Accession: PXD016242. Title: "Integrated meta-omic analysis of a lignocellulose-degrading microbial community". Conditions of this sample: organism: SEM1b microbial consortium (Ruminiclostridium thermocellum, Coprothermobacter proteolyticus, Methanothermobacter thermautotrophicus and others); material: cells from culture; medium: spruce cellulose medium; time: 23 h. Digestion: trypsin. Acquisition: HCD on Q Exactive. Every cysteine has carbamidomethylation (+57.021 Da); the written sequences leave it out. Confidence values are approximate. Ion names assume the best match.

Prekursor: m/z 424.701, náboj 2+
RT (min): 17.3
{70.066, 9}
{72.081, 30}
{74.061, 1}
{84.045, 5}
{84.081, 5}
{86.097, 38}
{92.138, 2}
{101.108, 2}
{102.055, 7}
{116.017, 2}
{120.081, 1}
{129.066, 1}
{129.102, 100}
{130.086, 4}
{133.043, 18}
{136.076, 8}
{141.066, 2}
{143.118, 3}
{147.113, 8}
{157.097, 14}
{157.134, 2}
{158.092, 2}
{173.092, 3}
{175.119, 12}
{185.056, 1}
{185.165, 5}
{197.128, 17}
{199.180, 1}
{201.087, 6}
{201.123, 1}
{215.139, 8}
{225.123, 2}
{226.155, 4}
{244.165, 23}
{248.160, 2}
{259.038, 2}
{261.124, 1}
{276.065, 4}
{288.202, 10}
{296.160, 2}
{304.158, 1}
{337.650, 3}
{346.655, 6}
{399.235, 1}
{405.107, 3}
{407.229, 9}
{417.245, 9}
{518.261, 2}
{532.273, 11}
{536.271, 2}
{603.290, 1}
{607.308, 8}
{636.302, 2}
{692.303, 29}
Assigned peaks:
| m/z | ion |
|---|---|
| 175.119 | y1 +R |
| 288.202 | y2 +L |
| 417.245 | y3 +E |
| 532.273 | y4 +D |
| 692.303 | y5 +C |
| 346.655 | y5^2 |
| 157.097 | b2 +GV |
| 158.092 | y1-17 |
| 399.235 | y3-18 |
| 337.650 | y5-18^2 |
| 129.102 | a2 |
| 276.065 | internal CD |
| 405.107 | internal CDE |
| 72.081 | V immonium |
| 84.045 | E-18 immonium |
| 86.097 | L/I immonium |
| 102.055 | E immonium |
| 133.043 | C(cam) immonium |
Top hit: GVCDELR
ID confidence: near certain
Modifications: only the fixed ones | Elemental formula: C33H57N11O13S | Calculated monoisotopic mass: 847.3858 Da | Explained intensity: 67% | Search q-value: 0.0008 | Protein: Pyruvate synthase subunit PorA (porA, F4LRY4) | Protein's organism: Tepidanaerobacter acetatoxydans